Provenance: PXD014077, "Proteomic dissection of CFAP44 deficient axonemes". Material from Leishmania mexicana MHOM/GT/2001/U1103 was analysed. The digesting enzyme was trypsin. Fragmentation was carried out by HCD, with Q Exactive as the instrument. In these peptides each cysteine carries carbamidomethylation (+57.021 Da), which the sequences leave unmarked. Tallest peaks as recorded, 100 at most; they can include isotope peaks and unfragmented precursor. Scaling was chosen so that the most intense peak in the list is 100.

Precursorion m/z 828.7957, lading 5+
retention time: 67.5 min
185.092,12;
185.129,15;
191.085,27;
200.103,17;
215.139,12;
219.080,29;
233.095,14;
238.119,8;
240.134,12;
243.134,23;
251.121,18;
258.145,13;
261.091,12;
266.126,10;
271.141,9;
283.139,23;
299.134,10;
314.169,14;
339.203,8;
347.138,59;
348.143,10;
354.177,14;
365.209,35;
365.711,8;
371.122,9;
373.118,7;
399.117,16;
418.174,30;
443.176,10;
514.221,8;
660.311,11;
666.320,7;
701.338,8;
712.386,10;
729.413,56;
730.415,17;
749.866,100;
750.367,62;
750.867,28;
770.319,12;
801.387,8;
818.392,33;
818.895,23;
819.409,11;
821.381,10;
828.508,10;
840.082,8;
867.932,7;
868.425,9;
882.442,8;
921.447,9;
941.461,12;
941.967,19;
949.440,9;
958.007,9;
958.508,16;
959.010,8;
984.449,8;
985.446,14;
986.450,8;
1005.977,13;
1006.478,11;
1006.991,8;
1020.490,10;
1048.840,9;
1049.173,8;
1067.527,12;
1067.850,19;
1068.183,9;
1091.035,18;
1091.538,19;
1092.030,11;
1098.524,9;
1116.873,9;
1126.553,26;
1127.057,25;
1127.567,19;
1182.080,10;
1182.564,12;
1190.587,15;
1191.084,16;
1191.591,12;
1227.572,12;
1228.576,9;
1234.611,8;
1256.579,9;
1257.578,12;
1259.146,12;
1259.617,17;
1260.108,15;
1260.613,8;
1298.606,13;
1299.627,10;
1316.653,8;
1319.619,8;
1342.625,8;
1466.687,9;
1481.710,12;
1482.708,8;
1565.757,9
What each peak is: y6 (729.413), y6++ (365.209), y12++ (701.338), y13++ (749.866), y14++ (818.392), y15++ (867.932), y16++ (941.461), y17++ (1005.977), y19++ (1091.035), y20++ (1126.553), y21++ (1190.587), y29+++ (1067.527), b2 (219.080), b3 (347.138), b4 (418.174), b6 (660.311), y6-NH3 (712.386), y13-NH3 (1481.710), y21-NH3++ (1182.080), b3-CH4SO (283.139), b4-CH4SO (354.177), a2 (191.085), internal AL (185.129), internal AQ (200.103), internal LE-CO (215.139), internal EM-CO (233.095), internal LE (243.134), internal EM (261.091), internal HQ (266.126), internal AQA (271.141), internal ALE (314.169), internal PTED (443.176), b3 isotope (348.143), y6++ isotope (365.711), y6 isotope (730.415), y13++ isotope (750.367), y13++ 2nd isotope (750.867), y14++ isotope (818.895), y16++ isotope (941.967), y17++ isotope (1006.478), y19++ isotope (1091.538), y19++ 2nd isotope (1092.030), y20++ isotope (1127.057), y20++ 2nd isotope (1127.567), y21++ isotope (1191.084), y21++ 2nd isotope (1191.591), y13-NH3 isotope (1482.708)
Candidates: {"M[+15.9949]AQALEMFGPTEDALHQAGIEFVHPAEEVEDGNLNRR at M+2": "near certain, 99%"}
Modified residues: oxidation on M1
Molecular formula: C177H273N51O60S2
Bond coverage: 15 of 36
Residues whose order the peaks leave open: M1-A2, L5-E6, M7-F8, G9-H16, G19-I20, A26-D31, G32-R37